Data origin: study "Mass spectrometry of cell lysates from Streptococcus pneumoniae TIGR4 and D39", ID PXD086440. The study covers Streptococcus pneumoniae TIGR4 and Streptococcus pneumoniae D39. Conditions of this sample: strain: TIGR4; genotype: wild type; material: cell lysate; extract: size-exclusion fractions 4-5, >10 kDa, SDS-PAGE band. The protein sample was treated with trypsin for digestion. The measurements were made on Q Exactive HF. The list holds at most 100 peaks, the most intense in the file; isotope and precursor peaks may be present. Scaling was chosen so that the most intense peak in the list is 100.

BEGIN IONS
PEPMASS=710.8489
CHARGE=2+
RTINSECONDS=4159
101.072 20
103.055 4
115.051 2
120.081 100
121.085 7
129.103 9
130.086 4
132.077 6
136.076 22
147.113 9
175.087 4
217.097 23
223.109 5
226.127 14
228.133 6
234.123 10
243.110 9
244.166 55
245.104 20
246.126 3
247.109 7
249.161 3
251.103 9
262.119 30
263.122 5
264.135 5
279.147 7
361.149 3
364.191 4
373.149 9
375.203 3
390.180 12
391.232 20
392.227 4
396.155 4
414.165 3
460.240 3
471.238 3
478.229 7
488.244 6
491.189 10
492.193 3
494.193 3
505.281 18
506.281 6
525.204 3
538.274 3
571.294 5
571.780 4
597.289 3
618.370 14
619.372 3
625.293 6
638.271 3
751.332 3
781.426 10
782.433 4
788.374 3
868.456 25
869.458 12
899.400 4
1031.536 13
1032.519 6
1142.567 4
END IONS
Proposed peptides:
* FNQYSYINFPK	99%
Formula: C69H93N15O18 | Theoretical neutral mass: 1419.6823 Da | Error: +0.7 ppm | Intensity explained: 75% | Bonds covered: 9 of 10 | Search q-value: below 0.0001 | Source protein: Xaa-Pro dipeptidyl-peptidase (pepX, Q04L26) | Location: 3-13 | Protein's organism: Streptococcus pneumoniae | Measured neutral mass: 1419.683 Da | Order not fixed by the main ion series: F1-N2
Peak annotations: Imm-F = 120.081 | y2 = 244.166 | b2 = 262.119 | y7 = 868.456 | Imm-Y = 136.076 | Imm-Q = 101.072 | y3 = 391.232 | y4 = 505.281 | y5 = 618.370 | y8 = 1031.536 | y7 13C = 869.458 | b3 = 390.180 | a2 = 234.123 | y6 = 781.426 | y1-H2O = 129.103 | internal-YS = 251.103 | y1 = 147.113 | internal-NQ = 243.110 | b3-NH3 = 373.149 | Imm-F 13C = 121.085 | internal-SYIN = 478.229 | y4 13C = 506.281 | internal-IN = 228.133 | y4-NH3 = 488.244 | b2 13C = 263.122 | y9-H2O²⁺ = 571.294 | internal-YS-CO = 223.109 | b7-NH3 = 899.400 | y9-NH3²⁺ = 571.780 | y9-NH3 = 1142.567 | y1-NH3 = 130.086 | internal-YSY-H2O = 396.155 | y6 13C = 782.433 | internal-INF = 375.203 | y5 13C = 619.372 | internal-YSY = 414.165